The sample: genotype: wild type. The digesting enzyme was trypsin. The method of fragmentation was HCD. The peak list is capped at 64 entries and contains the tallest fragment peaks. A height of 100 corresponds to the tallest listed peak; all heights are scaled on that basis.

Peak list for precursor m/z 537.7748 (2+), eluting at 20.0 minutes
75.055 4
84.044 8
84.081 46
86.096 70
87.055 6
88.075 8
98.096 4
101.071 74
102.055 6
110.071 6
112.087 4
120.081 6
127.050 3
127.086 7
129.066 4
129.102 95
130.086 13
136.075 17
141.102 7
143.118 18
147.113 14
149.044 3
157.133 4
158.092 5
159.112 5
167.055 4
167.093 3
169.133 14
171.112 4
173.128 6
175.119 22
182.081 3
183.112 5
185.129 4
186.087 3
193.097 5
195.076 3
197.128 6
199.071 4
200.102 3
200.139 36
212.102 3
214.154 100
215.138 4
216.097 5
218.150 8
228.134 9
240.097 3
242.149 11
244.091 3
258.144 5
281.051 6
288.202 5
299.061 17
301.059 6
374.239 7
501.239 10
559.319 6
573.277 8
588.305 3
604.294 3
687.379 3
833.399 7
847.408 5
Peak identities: immonium Q-NH3 at 84.044 | immonium K-NH3 at 84.081 | immonium L/I at 86.096 | a1 at 101.071 | b1 at 129.066 | y1-H2O at 129.102 | y1-NH3 at 130.086 | y1 at 147.113 | y2-H2O at 200.139 | a2 at 214.154 | y2 at 218.150 | internal GVA at 228.134 | b2 at 242.149 | y4 at 374.239 | y6 at 604.294 | y8 at 833.399
Proposed peptides: {"[+57.0215]-ALTQDDGVAK": 0.75}